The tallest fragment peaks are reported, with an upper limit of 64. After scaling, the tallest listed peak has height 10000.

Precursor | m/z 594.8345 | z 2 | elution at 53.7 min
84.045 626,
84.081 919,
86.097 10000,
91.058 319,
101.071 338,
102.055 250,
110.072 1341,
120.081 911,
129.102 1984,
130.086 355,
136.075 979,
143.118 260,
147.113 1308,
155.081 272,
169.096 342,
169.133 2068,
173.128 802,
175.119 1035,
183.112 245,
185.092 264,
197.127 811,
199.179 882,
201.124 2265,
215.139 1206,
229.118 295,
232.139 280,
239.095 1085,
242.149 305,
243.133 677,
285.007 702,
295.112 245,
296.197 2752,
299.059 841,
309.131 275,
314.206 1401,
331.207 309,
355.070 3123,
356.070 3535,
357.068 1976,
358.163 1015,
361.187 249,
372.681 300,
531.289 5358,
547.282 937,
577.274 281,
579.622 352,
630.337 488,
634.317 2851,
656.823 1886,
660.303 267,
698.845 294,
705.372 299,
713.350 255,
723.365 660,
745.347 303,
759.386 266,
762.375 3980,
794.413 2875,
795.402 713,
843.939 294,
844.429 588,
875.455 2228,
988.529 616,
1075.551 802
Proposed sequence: ISILQSSEVGR
Match probability: 99%
Next best: none close
Mods: none
Explained intensity: 42%
Protein match: Zinc finger and BTB domain-containing protein 26 (ZBTB26, Q9HCK0)
Residues: 72-82
Neutral mass: 1187.654 Da
Stretches of unproven order: I1-S2, S7-E8
Peak annotations: imm E-H2O (84.045); imm L/I (86.097); imm Q (101.071); imm E (102.055); a2 (173.128); y1 (175.119); b2-H2O (183.112); b2 (201.124); int(EV) (229.118); y2 (232.139); int(LQ) (242.149); b3-H2O (296.197); b3 (314.206); y3 (331.207); y7-H2O 2+ (372.681); y5 (547.282); y6 (634.317); y7-NH3 (745.347); y7 (762.375); y8 (875.455); y9 (988.529)

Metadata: Derived from Homo sapiens. The study identifies SUMO-2 target proteins whose SUMOylation changes under replication stress in human cells. U2OS cells expressing His10-SUMO-2 were treated with hydroxyurea for 0, 2 or 24 hours, with parental U2OS cells as purification control, in five biological replicates; a site-specific approach mapped SUMO-2 acceptor lysines. The sample: strain: U2OS; treatment: hydroxyurea; time: 24 h; extract: His10-SUMO-2 conjugate purification (denaturing). The digestion used trypsin. Frag. method: HCD.